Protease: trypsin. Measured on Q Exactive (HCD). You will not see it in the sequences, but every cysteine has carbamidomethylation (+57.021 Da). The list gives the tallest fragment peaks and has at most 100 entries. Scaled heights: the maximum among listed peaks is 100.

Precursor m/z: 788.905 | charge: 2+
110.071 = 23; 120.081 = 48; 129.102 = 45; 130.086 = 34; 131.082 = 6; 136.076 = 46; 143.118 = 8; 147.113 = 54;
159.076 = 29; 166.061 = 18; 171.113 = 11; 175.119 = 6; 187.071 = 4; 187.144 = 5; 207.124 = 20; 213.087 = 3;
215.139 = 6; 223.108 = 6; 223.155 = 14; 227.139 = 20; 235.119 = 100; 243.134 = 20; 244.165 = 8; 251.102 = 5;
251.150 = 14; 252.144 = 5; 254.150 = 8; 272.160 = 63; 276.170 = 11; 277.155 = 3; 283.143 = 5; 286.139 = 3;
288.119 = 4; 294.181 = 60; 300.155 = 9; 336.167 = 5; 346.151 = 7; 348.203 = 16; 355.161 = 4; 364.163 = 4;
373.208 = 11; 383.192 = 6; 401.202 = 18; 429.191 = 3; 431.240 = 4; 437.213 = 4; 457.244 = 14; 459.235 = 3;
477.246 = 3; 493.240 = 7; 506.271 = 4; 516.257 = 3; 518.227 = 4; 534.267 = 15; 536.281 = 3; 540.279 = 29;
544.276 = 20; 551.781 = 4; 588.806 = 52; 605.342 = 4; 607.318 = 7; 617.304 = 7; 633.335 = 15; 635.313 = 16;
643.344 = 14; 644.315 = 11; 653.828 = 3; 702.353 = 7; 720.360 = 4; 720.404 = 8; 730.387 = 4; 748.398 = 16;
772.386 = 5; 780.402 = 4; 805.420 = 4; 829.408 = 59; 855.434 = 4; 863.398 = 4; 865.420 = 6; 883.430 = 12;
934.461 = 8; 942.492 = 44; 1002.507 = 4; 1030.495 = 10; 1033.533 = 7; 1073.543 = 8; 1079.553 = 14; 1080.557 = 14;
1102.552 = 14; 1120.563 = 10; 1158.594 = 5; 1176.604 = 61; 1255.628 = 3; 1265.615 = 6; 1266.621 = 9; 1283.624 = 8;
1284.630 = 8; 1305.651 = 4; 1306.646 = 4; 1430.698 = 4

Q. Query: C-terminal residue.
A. K = lysine.

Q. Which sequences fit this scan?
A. TGLEPHIGEVSYFK
Assignment confidence: high

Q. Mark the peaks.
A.
int. PH: 235.119
b3: 272.160
y10: 1176.604
y2: 294.181
y7: 829.408
y1: 147.113
y10++: 588.806
imm. F: 120.081
imm. Y: 136.076
y1-H2O: 129.102
y8: 942.492
y1-NH3: 130.086
b2: 159.076
y9++: 540.279
imm. H: 110.071
int. LE: 243.134
y4: 544.276
int. PH-CO: 207.124
b4: 401.202
b6: 635.313
int. PHI: 348.203
b7: 748.398
int. PHIGE: 534.267
int. PHIGEV: 633.335
y9 isotope: 1080.557
b11-H2O: 1102.552
y5: 643.344
int. HI-CO: 223.155
int. HI: 251.150
y3: 457.244
y9: 1079.553
y2-H2O: 276.170
a4: 373.208
int. GL: 171.113
b11: 1120.563
b12-H2O isotope: 1266.621
int. GLE: 300.155
b12 isotope: 1284.630
a3: 244.165
b9: 934.461
b3-H2O: 254.150
int. GL-CO: 143.118
a7: 720.404
b12: 1283.624
b10: 1033.533
a6: 607.318
b6-H2O: 617.304
int. EPH-H2O: 346.151
b12-H2O: 1265.615
int. LE-CO: 215.139
int. SY-CO: 223.108
b4-H2O: 383.192
a2: 131.082
int. SY: 251.102
y6: 772.386
y10-H2O: 1158.594
b7-H2O: 730.387
int. HIGE: 437.213
y11 isotope: 1306.646
int. EPH: 364.163
int. GE: 187.071
b13: 1430.698
b11-H2O++: 551.781
y11: 1305.651
b8: 805.420
a12: 1255.628
int. GEV: 286.139
int. LEPH: 477.246
y2-NH3: 277.155

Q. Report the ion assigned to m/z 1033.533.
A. Peak at m/z 1033.533, assigned b10: the first 10 residues (TGLEPHIGEV), charge 1+.

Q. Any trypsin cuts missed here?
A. Missed cleavages: none.

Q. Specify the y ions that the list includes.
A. y1, y2, y3, y4, y5, y6, y7, y8, y9, y10 and y11.